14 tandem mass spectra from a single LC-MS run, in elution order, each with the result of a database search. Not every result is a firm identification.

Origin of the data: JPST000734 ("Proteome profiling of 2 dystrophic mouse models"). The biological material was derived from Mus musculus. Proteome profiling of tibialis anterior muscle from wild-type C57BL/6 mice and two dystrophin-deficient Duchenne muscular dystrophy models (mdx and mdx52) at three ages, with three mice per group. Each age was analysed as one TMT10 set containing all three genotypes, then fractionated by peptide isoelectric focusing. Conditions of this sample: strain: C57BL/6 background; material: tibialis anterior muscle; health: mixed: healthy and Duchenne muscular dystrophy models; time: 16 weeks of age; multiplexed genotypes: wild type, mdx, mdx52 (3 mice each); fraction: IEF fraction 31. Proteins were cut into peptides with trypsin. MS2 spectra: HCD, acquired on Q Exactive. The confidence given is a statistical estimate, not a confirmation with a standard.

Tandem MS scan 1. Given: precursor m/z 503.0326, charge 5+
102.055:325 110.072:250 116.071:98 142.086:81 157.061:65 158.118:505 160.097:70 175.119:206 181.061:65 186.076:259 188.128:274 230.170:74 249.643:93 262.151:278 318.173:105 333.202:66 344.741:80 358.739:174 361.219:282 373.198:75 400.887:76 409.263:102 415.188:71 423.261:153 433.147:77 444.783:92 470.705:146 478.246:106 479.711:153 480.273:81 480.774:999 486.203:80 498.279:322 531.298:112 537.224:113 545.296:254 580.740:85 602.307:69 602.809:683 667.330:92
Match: [TMT6plex]-K[TMT6plex]EEDEDESD[Dehydrated]EDDHHVSR
Reliability: outside chance
Competing matches: [TMT6plex]-K[TMT6plex]EEDEDESDED[Dehydrated]DHHVSR (outside chance); [TMT6plex]-K[TMT6plex]EEDEDESDEDD[Dehydrated]HHVSR (outside chance); [TMT6plex]-K[TMT6plex]EEDEDES[Dehydrated]DEDDHHVSR (outside chance)
Same sequence; the site is what is uncertain.
Protein: Histidine-rich calcium-binding protein (Hrc, Q9WVE4)
Ions assigned under the best match: 102.055 immonium E; 110.072 immonium H; 175.119 y1; 230.170 cleaved tag; 249.643 y4++; 262.151 y2; 318.173 y5++; 358.739 b2++; 361.219 y3; 423.261 b3++; 480.273 y4-H2O; 480.774 b4++; 498.279 y4; 537.224 y9-H2O++; 545.296 b5++; 580.740 y10-H2O++; 602.809 b6++; 667.330 b7++

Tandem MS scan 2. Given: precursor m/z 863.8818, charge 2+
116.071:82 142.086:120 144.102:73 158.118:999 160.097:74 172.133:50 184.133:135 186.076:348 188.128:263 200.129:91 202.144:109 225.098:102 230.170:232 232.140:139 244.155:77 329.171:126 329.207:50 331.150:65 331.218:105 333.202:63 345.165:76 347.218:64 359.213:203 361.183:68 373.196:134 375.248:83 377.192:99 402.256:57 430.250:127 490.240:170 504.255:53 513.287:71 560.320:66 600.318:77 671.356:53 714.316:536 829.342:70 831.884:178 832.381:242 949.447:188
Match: [TMT6plex]-EAM[Oxidation]SAYN[Deamidated]SHEEGR
Reliability: outside chance
Competing matches: none in contention
Ions assigned: 230.170 cleaved tag; 232.140 y2; 331.218 a1; 359.213 b1; 361.183 y3; 402.256 a2; 430.250 b2; 513.287 b3-CH4SO; 600.318 b4-CH4SO; 671.356 b5-CH4SO; 714.316 y6; 829.342 y7; 831.884 precursor-CH4SO++; 832.381 precursor-CH4SO++ isotope; 949.447 b7-CH4SO

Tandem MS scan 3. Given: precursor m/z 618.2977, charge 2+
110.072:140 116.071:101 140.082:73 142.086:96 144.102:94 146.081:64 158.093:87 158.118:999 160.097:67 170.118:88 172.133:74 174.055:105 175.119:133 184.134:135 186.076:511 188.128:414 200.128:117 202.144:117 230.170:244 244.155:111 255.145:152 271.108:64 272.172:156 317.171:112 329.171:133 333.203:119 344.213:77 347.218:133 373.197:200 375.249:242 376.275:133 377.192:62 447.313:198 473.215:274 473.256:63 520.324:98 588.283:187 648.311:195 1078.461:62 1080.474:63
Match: [TMT6plex]-NEDGTW[Dioxidation]PR
Reliability: probable
Competing matches: none in contention
Precursor error: +2.2 ppm | Residues whose order the peaks leave open: G4-W6
Ions assigned: 158.093 y1-NH3; 175.119 y1; 230.170 cleaved tag; 255.145 y2-NH3; 272.172 y2; 344.213 b1; 473.215 y3-NH3; 473.256 b2; 588.283 b3; 648.311 y5

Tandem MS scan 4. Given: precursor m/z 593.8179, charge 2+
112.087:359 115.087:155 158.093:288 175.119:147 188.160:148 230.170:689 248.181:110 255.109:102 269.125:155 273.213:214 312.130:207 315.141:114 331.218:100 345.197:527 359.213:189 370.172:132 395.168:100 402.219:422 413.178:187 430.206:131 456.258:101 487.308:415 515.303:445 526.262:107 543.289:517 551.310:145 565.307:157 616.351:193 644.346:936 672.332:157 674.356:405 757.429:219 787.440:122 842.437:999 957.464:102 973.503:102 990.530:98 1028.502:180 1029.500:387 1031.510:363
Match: [TMT6plex]-DGIELTD[Dehydrated]GR
Reliability: favoured
Competing matches: none in contention
Ions assigned: 112.087 immonium R-NH3; 158.093 y1-NH3; 175.119 y1; 230.170 cleaved tag; 312.130 y3-NH3; 345.197 b1; 402.219 b2; 413.178 y4-NH3; 430.206 y4; 487.308 a3; 515.303 b3; 526.262 y5-NH3; 543.289 y5; 616.351 a4; 644.346 b4; 672.332 y6; 757.429 b5; 842.437 y8

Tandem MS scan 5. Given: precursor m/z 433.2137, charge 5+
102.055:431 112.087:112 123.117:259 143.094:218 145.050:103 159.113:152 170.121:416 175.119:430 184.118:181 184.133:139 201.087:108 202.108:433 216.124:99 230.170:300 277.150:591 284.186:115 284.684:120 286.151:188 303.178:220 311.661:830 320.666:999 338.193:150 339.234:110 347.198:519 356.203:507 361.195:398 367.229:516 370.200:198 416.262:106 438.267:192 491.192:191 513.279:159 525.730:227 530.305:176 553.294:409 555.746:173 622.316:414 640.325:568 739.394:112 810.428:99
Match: [TMT6plex]-HADSVAELGEQIDNLQR with a calcium ion in place of two protons (+37.947 Da); the site is not settled
Reliability: probable
Competing matches: none in contention
Ions assigned: 102.055 immonium E; 112.087 immonium R-NH3; 175.119 y1; 184.118 b1++; 201.087 int AE; 230.170 cleaved tag; 277.150 b3++; 286.151 y2-NH3; 303.178 y2; 311.661 b4-H2O++; 320.666 b4++; 339.234 a1; 361.195 b5-H2O++; 367.229 b1; 370.200 b5++; 416.262 y3; 438.267 b2; 513.279 y4-NH3; 530.305 y4; 553.294 b3; 555.746 y9++; 622.316 b4-H2O; 640.325 b4; 739.394 b5; 810.428 b6

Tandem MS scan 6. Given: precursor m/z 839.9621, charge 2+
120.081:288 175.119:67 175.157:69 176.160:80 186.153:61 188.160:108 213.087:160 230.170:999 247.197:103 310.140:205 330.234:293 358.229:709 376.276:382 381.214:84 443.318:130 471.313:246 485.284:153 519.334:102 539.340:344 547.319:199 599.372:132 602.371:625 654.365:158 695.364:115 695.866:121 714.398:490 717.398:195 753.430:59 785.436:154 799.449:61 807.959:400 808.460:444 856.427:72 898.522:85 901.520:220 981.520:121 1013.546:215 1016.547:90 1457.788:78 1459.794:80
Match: [TMT6plex]-QIQDAIDM[Oxidation]E[Methyl]K[TMT6plex]
Reliability: probable
Competing matches: none in contention
Precursor error: +5.0 ppm | Protein: ATP synthase peripheral stalk subunit b, mitochondrial (Atp5pb, Q9CQQ7) | Residues whose order the peaks leave open: none
Ions assigned: 230.170 cleaved tag; 330.234 a1; 358.229 b1; 376.276 y1; 443.318 a2; 471.313 b2; 519.334 y2; 599.372 b3; 602.371 y3-CH4SO; 714.398 b4; 717.398 y4-CH4SO; 785.436 b5; 807.959 precursor-CH4SO++; 808.460 precursor-CH4SO++ isotope; 898.522 b6; 901.520 y6-CH4SO; 1013.546 b7; 1016.547 y7-CH4SO

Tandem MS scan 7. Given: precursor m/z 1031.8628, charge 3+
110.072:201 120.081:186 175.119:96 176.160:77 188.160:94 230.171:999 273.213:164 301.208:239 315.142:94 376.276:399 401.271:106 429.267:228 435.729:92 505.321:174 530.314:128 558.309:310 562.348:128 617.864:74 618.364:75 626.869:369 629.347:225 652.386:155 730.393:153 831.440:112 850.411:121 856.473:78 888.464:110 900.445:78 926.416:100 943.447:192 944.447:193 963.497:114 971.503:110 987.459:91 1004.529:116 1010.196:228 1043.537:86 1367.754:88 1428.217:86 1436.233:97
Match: [TMT6plex]-AQEATTGM[Oxidation]AFEETIDENK[TMT6plex]FEK[TMT6plex] picked at isotope +1
Reliability: secure
Competing matches: none in contention
Protein: 17S U2 SnRNP complex component HTATSF1 (Htatsf1, Q8BGC0) | Residues whose order the peaks leave open: M8-I14, N17-K18
Ions assigned: 120.081 immonium F; 230.171 cleaved tag; 273.213 a1; 301.208 b1; 376.276 y1; 401.271 a2; 429.267 b2; 505.321 y2; 530.314 a3; 558.309 b3; 562.348 y5++; 617.864 y6-H2O++; 618.364 y6-H2O++ isotope; 626.869 y6++; 629.347 b4; 652.386 y3; 730.393 b5; 831.440 b6; 888.464 b7; 971.503 b8-CH4SO; 1010.196 precursor-CH4SO+++; 1367.754 y7

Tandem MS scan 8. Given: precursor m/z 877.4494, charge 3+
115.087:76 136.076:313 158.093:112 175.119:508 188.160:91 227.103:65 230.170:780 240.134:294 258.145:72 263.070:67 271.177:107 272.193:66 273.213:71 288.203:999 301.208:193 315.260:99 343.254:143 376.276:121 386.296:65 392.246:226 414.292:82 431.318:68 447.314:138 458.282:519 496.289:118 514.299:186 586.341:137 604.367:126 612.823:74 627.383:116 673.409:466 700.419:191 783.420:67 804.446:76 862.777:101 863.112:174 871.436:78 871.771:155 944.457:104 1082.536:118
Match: [TMT6plex]-LDQRGYNAQ[Deamidated]EYYDRIPELR picked at isotope +1
Reliability: uncertain
Competing matches: [TMT6plex]-LDQRGYNAQEYYDRIPELR picked at isotope +2 (outside chance); [TMT6plex]-LDQRGYN[Deamidated]AQEYYDRIPELR picked at isotope +1 (outside chance)
The 1 Da shift has two readings: isotope or deamidation.
Ions assigned under the best match: 136.076 immonium Y; 158.093 y1-NH3; 175.119 y1; 227.103 int PE; 230.170 cleaved tag; 271.177 y2-NH3; 288.203 y2; 315.260 a1; 343.254 b1; 392.246 y6++; 458.282 b2; 496.289 y4-H2O; 514.299 y4; 586.341 b3; 612.823 y9++; 627.383 y5; 871.436 precursor-NH3+++; 871.771 precursor-NH3+++ isotope

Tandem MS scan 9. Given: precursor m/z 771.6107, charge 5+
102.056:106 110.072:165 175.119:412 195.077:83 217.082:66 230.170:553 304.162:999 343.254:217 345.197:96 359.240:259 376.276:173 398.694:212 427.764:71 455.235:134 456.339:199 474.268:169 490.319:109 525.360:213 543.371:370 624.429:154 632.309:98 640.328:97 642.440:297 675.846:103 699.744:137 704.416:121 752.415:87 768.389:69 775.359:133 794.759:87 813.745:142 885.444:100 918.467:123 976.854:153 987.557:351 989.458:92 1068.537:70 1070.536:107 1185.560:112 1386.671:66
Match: [TMT6plex]-LISVETDIVVDHYK[TMT6plex]EEK[TMT6plex]FEDTSPADER picked at isotope +2
Reliability: probable
Competing matches: none in contention
Protein: Heat shock protein 75 kDa, mitochondrial (Trap1, Q9CQN1) | Residues whose order the peaks leave open: E5-D7, I8-D11, H12-D20, T21-D25
Ions assigned: 102.056 immonium E; 110.072 immonium H; 175.119 y1; 217.082 int TD; 230.170 cleaved tag; 304.162 y2; 343.254 b1; 456.339 b2; 525.360 b3-H2O; 543.371 b3; 624.429 b4-H2O; 642.440 b4; 775.359 y7; 813.745 y16+++; 987.557 b7

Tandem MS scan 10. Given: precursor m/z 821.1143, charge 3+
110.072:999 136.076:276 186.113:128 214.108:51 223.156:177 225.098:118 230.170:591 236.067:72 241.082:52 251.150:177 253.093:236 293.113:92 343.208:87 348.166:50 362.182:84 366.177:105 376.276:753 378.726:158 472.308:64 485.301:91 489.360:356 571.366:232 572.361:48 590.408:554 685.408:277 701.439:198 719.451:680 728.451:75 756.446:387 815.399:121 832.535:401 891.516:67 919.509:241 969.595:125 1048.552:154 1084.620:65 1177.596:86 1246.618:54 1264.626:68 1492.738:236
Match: [TMT6plex]-IK[Succinyl]NAYEESLDHLETLK[TMT6plex]
Reliability: probable
Competing matches: none in contention
Precursor error: +2.3 ppm | Protein: Myosin-1 (Myh1, Q5SX40) | Residues whose order the peaks leave open: I1-K2
Ions assigned: 110.072 immonium H; 136.076 immonium Y; 223.156 int HL-CO; 225.098 int DH-CO; 230.170 cleaved tag; 251.150 int HL; 253.093 int DH; 293.113 int YE; 343.208 b3++; 366.177 int LDH; 376.276 y1; 378.726 b4++; 485.301 y6++; 489.360 y2; 571.366 b2; 590.408 y3; 685.408 b3; 701.439 y4-H2O; 719.451 y4; 728.451 a4; 756.446 b4; 815.399 b11++; 832.535 y5; 891.516 a5; 919.509 b5; 969.595 y6; 1048.552 b6; 1084.620 y7; 1177.596 b7; 1246.618 b8-H2O; 1264.626 b8; 1492.738 b10

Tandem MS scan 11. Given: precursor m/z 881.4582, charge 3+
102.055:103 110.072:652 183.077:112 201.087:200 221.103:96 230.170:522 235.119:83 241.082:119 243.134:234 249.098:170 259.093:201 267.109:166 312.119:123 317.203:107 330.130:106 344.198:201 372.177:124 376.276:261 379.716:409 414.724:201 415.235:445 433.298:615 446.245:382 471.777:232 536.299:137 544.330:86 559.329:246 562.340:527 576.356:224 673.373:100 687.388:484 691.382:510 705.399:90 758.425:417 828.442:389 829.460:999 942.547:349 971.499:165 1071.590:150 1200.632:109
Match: [TMT6plex]-SELQAALEEAEASLE[Methyl]HEEGK[TMT6plex]
Reliability: probable
Competing matches: none in contention
Precursor error: +1.5 ppm | Protein: Myosin-1 (Myh1, Q5SX40) | Residues whose order the peaks leave open: A10-L14
Ions assigned: 102.055 immonium E; 110.072 immonium H; 183.077 int EA-H2O; 201.087 int EA; 230.170 cleaved tag; 241.082 int EE-H2O; 243.134 int EL; 249.098 int HE-H2O; 259.093 int EE; 267.109 int HE; 312.119 int EEA-H2O; 317.203 b1; 330.130 int EEA; 372.177 int LEE; 376.276 y1; 414.724 y5++; 433.298 y2; 446.245 b2; 544.330 y3-H2O; 559.329 b3; 562.340 y3; 673.373 y4-H2O; 687.388 b4; 691.382 y4; 758.425 b5; 828.442 y5; 829.460 b6; 942.547 b7; 971.499 y6; 1071.590 b8; 1200.632 b9

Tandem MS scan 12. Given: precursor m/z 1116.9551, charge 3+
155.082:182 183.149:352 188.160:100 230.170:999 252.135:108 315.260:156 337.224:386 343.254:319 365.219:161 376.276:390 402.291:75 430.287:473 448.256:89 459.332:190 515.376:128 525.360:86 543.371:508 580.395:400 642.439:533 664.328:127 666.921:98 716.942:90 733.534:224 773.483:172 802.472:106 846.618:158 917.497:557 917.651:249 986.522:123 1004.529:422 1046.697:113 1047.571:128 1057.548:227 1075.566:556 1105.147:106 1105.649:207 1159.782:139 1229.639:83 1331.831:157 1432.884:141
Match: [TMT6plex]-LSLVC[Carbamidomethyl]DSAPGPITM[Oxidation]DLTGDLEALK[TMT6plex]K[TMT6plex] picked at isotope +1
Reliability: favoured
Competing matches: [TMT6plex]-LSLVC[Carbamidomethyl]DSAP[Oxidation]GPITMDLTGDLEALK[TMT6plex]K[TMT6plex] picked at isotope +1 (outside chance); [TMT6plex]-LSLVC[Carbamidomethyl]DSAPGP[Oxidation]ITMDLTGDLEALK[TMT6plex]K[TMT6plex] picked at isotope +1 (outside chance)
Same sequence; the site is what is uncertain.
Protein: Rho GDP-dissociation inhibitor 2 (Arhgdib, Q61599)
Ions assigned under the best match: 155.082 int PG; 230.170 cleaved tag; 252.135 int PGP; 315.260 a1; 343.254 b1; 365.219 int PGPI; 376.276 y1; 402.291 a2; 430.287 b2; 459.332 y4++; 515.376 a3; 525.360 b3-H2O; 543.371 b3; 580.395 y6++; 642.439 b4; 716.942 y9++; 733.534 y2; 773.483 y10++; 802.472 b5; 846.618 y3; 917.497 b6; 917.651 y4; 986.522 b7-H2O; 1004.529 b7; 1046.697 y5; 1047.571 a8; 1057.548 b8-H2O; 1075.566 b8; 1159.782 y6; 1229.639 b10; 1331.831 y8; 1432.884 y9

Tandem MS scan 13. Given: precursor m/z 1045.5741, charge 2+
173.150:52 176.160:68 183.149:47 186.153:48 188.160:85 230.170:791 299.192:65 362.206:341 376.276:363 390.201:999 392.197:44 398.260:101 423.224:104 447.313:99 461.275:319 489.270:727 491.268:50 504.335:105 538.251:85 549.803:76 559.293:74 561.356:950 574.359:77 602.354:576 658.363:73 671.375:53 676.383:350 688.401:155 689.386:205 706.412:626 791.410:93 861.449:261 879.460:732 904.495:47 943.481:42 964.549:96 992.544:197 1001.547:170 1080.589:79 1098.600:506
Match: [TMT6plex]-C[Carbamidomethyl]VLSW[Trp->Kynurenin]LPPLDDGGAK[TMT6plex]
Reliability: probable
Competing matches: none in contention
Precursor error: +2.5 ppm | Protein: Titin (Ttn, A2ASS6) | Residues whose order the peaks leave open: none
Ions assigned: 230.170 cleaved tag; 362.206 a1; 376.276 y1; 390.201 b1; 423.224 int PPLD; 447.313 y2; 461.275 a2; 489.270 b2; 504.335 y3; 538.251 int PPLDD; 549.803 y9++; 561.356 y4; 574.359 a3; 602.354 b3; 671.375 b4-H2O; 676.383 y5; 689.386 b4; 791.410 y6; 861.449 b5-H2O; 879.460 b5; 904.495 y7; 964.549 a6; 992.544 b6; 1001.547 y8; 1080.589 y9-H2O; 1098.600 y9

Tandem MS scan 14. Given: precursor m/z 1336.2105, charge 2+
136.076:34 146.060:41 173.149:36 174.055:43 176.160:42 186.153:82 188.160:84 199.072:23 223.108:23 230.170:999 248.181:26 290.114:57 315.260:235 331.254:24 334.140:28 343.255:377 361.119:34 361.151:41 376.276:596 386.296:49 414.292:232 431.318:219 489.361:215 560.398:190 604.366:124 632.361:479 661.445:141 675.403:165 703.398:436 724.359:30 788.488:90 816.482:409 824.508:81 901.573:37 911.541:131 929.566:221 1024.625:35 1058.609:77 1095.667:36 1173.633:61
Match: [TMT6plex]-LAW[Dioxidation]ALIEDNC[Carbamidomethyl]EALSYTAIK[TMT6plex]
Reliability: probable
Competing matches: none in contention
Precursor error: +3.1 ppm | Protein: Titin (Ttn, A2ASS6) | Residues whose order the peaks leave open: N9-E11
Ions assigned: 136.076 immonium Y; 230.170 cleaved tag; 290.114 int AW[Dioxidation]; 315.260 a1; 343.255 b1; 361.119 int C[Carbamidomethyl]EA; 361.151 int AW[Dioxidation]A; 376.276 y1; 386.296 a2; 414.292 b2; 489.361 y2; 560.398 y3; 604.366 a3; 632.361 b3; 661.445 y4; 675.403 a4; 703.398 b4; 788.488 a5; 816.482 b5; 824.508 y5; 901.573 a6; 911.541 y6; 929.566 b6; 1024.625 y7; 1058.609 b7; 1095.667 y8; 1173.633 b8